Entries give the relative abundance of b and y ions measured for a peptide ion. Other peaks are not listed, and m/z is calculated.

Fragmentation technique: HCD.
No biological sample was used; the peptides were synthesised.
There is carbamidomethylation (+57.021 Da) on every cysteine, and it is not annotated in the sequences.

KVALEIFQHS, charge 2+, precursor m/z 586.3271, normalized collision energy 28
106.050/1 y1
228.171/26 b2
243.109/55 y2
299.208/13 b3
371.167/13 y3
412.292/13 b4
518.236/28 y4
533.806/46 b9 2+
541.334/12 b5
631.320/25 y5
654.419/14 b6
760.362/33 y6
801.487/10 b7
873.446/28 y7
929.545/39 b8
944.484/100 y8
1043.552/36 y9

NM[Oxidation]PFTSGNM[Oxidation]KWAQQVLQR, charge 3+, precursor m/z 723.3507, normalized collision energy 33
175.119/40 y1
262.086/86 b2
303.178/16 y2
416.262/27 y3
515.330/19 y4
578.833/11 y9 2+
643.389/25 y5
709.372/9 y11 2+
737.883/9 y12 2+
771.447/35 y6
781.399/22 y13 2+
831.923/47 y14 2+
842.484/79 y7
905.457/31 y15 2+
953.983/100 y16 2+
1028.564/77 y8
1156.659/21 y9

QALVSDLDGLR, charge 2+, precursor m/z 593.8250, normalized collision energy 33
175.119/8 y1
200.103/22 b2
313.187/27 b3
345.224/44 y3
412.255/2 b4
460.251/7 y4
573.336/27 y5
688.362/19 y6
775.394/100 y7
874.463/46 y8
987.547/35 y9
1058.584/6 y10

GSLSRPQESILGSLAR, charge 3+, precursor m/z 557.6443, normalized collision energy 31
145.061/4 b2
175.119/7 y1
246.156/3 y2
258.145/3 b3
308.692/4 y6 2+
345.177/1 b4
359.240/3 y3
363.698/2 b7 2+
428.220/4 b8 2+
446.272/13 y4
471.736/14 b9 2+
501.278/8 b5
503.294/100 y5
528.278/6 b10 2+
584.820/3 b11 2+
585.828/3 y11 2+
616.378/67 y6
663.878/4 y12 2+
707.394/37 y13 2+
726.389/3 b7
729.462/7 y7
763.936/20 y14 2+
816.494/6 y8
855.432/6 b8
942.464/16 b9
945.536/2 y9
1055.548/14 b10

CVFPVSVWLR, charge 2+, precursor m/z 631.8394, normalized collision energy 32
175.119/4 y1
260.106/51 b2
407.175/11 b3
428.756/14 y7 2+
474.282/4 y3
502.290/8 y8 2+
573.351/3 y4
660.383/17 y5
759.451/11 y6
856.504/100 y7
1003.572/62 y8
1102.641/2 y9

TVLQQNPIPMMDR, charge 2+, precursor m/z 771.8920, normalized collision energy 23
175.119/12 y1
201.123/47 b2
290.146/6 y2
314.207/8 b3
421.186/7 y3
442.266/11 b4
552.227/2 y4
570.325/14 b5
615.292/12 y10 2+
649.280/100 y5
671.834/28 y11 2+
684.367/23 b6
762.364/2 y6
859.416/66 y7
894.504/23 b8
973.459/31 y8
1101.518/21 y9
1122.598/2 b10
1229.577/7 y10
1342.661/5 y11

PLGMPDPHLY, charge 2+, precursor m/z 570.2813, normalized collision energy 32
182.081/4 y1
211.144/24 b2
268.166/67 b3
295.165/6 y2
399.206/25 b4
423.202/18 b8 2+
432.224/15 y3
479.744/2 b9 2+
496.259/1 b5
529.277/100 y4
611.286/27 b6
644.304/2 y5
708.339/5 b7
741.357/36 y6
845.397/5 b8
872.397/3 y7
929.419/29 y8
1042.503/14 y9

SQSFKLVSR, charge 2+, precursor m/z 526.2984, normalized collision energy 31
175.119/8 y1
216.098/49 b2
262.151/13 y2
301.703/5 y5 2+
303.130/15 b3
361.219/18 y3
375.237/3 y6 2+
418.753/31 y7 2+
474.303/36 y4
482.782/8 y8 2+
602.398/36 y5
691.377/5 b6
749.467/33 y6
790.446/3 b7
836.499/100 y7

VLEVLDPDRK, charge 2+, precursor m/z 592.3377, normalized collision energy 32
147.113/3 y1
213.160/55 b2
303.214/16 y2
342.202/54 b3
372.206/3 y6 2+
421.740/6 y7 2+
441.271/12 b4
486.261/14 y8 2+
515.294/100 y4
542.803/15 y9 2+
554.355/2 b5
630.321/32 y5
669.382/2 b6
743.405/45 y6
842.473/31 y7
971.516/47 y8
1037.563/1 b9
1084.600/5 y9

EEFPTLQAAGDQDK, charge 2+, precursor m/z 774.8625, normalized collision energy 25
147.113/2 y1
259.092/42 b2
262.140/3 y2
390.198/4 y3
406.161/12 b3
505.225/2 y4
562.247/16 y5
572.286/100 y11 2+
604.261/1 b5
633.284/17 y6
645.820/64 y12 2+
704.321/28 y7
717.345/5 b6
832.380/24 y8
845.404/3 b7
916.441/2 b8
945.464/12 y9
987.478/2 b9
1046.511/10 y10
1143.564/64 y11
1290.632/7 y12

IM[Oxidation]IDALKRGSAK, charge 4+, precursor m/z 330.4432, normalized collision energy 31
147.113/37 y1
216.138/3 y6 3+
218.150/7 y2
253.833/3 y7 3+
259.656/6 y5 2+
261.127/16 b2
277.512/9 y8 3+
305.182/2 y3
315.854/2 y9 3+
323.703/30 y6 2+
338.864/1 b9 3+
353.549/5 y10 3+
362.203/5 y4
374.211/3 b3
380.245/30 y7 2+
415.764/50 y8 2+
473.277/100 y9 2+
479.281/2 b8 2+
507.792/3 b9 2+
518.305/18 y5
529.819/16 y10 2+
646.399/16 y6
759.484/8 y7
801.454/2 b7
830.521/3 y8
945.548/2 y9

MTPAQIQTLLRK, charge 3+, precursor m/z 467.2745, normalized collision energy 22
233.095/14 b2
500.319/2 y8 2+
535.838/2 y9 2+
584.364/100 y10 2+
630.430/2 y5
634.888/10 y11 2+